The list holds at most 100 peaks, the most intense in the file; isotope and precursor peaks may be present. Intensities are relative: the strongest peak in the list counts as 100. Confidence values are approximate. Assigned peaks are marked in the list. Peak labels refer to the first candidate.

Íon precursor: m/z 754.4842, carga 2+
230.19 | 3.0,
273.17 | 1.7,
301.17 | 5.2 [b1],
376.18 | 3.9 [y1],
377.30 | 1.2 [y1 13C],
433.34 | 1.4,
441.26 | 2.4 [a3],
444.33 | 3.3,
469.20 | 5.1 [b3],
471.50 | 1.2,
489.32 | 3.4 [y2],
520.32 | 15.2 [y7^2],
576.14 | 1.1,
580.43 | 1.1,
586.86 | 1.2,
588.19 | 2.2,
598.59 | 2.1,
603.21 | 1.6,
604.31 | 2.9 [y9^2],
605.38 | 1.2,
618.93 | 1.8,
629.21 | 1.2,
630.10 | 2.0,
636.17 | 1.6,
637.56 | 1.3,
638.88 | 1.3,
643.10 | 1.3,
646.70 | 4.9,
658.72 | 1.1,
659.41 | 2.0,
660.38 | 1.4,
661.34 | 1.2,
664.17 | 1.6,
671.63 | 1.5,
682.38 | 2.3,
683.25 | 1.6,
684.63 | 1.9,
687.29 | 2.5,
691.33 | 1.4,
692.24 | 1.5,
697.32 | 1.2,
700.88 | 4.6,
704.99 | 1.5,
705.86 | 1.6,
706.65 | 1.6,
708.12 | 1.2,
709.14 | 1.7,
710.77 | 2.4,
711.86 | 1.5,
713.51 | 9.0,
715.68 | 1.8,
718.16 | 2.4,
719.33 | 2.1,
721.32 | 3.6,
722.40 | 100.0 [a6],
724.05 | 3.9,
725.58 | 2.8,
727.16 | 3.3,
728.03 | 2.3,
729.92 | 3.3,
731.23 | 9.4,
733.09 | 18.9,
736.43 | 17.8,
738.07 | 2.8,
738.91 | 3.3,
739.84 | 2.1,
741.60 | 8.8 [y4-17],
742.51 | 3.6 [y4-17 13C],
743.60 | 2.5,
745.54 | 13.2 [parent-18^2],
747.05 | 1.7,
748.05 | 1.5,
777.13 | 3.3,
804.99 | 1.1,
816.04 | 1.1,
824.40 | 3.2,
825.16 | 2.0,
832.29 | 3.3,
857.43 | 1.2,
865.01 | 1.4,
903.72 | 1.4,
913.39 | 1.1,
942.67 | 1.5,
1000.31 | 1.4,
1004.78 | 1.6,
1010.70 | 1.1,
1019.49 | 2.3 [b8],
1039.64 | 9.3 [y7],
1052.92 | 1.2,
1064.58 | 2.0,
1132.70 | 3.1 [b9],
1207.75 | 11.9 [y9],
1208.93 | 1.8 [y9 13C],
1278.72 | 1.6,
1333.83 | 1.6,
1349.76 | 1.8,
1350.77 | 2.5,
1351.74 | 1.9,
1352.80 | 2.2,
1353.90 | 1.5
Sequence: (tmt)-APAPPSK(ac)VIK(tmt)
Estimated probability: 98%
Runners-up: none found
Mods: a TMT 6/10/11-plex tag on the N-terminus, acetylation on K7 and a TMT 6/10/11-plex tag on K10
Elemental formula: C65[13C]8H124N14[15N]2O17
Share of listed intensity explained: 48%
From protein: Wings apart-like protein homolog (WAPL, Q7Z5K2)
Order taken from the database: P2-A3, P4-V8

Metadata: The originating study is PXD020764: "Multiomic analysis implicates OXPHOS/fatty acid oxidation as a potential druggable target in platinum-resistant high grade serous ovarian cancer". The sample originates from Homo sapiens. Sample details: material: cells; health: high grade serous ovarian cancer; extract: acetyl-lysine peptide enrichment (acetylome); multiplexed conditions: cell line pairs (platinum-sensitive and resistant), carboplatin 8 h, 24 h or vehicle, plus bridge channel. Enzyme used for proteolysis: trypsin. Acquired on Orbitrap Fusion with CID. Fragment tolerance: 0.5 m/z.